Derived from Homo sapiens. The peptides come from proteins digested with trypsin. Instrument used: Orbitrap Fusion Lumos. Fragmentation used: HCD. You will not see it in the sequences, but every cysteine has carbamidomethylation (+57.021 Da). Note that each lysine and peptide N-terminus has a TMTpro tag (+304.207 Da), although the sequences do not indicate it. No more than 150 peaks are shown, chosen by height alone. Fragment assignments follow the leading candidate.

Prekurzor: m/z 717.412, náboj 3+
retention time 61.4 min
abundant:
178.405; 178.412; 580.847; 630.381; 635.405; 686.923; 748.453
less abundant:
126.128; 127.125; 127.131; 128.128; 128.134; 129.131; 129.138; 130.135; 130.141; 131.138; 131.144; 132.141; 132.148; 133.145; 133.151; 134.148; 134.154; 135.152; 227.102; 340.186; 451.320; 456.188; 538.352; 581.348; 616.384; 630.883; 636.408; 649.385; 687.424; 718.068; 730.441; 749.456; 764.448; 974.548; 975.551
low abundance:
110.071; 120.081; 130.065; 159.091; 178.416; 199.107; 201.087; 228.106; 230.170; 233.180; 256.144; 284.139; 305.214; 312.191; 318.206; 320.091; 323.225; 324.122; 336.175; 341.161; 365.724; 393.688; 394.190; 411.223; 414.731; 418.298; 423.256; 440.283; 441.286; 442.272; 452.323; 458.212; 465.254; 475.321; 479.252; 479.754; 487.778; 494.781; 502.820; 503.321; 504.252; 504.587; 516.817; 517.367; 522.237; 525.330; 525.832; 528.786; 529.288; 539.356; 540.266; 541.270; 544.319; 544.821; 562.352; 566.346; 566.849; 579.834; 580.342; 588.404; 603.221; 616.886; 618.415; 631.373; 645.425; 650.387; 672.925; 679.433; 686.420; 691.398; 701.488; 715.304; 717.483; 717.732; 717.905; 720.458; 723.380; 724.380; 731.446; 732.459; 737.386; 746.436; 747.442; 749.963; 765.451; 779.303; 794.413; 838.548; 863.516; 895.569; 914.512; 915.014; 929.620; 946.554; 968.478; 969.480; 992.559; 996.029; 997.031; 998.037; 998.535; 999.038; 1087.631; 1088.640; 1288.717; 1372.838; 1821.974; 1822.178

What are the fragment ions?
451.32 y1 +K, 538.35 y2 +S, 635.41 y3 +P, 318.21 y3++, 764.45 y4 +E, 863.52 y5 +V, 992.56 y6 +E, 475.32 b2 +GL, 562.35 b3 +S, 649.39 b4 +S, 748.45 b5 +V, 974.55 b7 +PE, 1087.63 b8 +I, 746.44 y4-H2O, 423.26 y5-H2O++, 487.78 y6-H2O++, 579.83 y8-H2O++, 631.37 b4-H2O, 730.44 b5-H2O, 720.46 a5, 946.55 a7, 340.19 int PEI, 411.22 int PEIA, 540.27 int PEIAE, 305.21 tag ion, 126.13 reporter, 127.13 reporter, 127.13 reporter, 128.13 reporter, 128.13 reporter, 129.13 reporter, 129.14 reporter, 130.14 reporter, 130.14 reporter, 131.14 reporter, 131.14 reporter, 132.14 reporter, 132.15 reporter, 133.15 reporter, 133.15 reporter, 134.15 reporter, 134.15 reporter, 135.15 reporter, 452.32 y1 13C, 539.36 y2 13C, 541.27 int PEIAE 13C, 636.41 y3 13C, 650.39 b4 13C, 731.45 b5-H2O 13C, 747.44 y4-H2O 13C, 749.46 b5 13C, 765.45 y4 13C, 975.55 b7 13C, 1088.64 b8 13C

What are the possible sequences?
GLSSVPEIAEVEPSK, 98%

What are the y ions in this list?
y1, y2, y3, y4, y5 and y6.

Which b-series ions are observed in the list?
b2, b3, b4, b5, b7 and b8.

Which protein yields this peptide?
Microtubule-associated protein 2 (MAP2, P11137), residues 1018 to 1032.

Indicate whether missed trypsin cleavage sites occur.
None.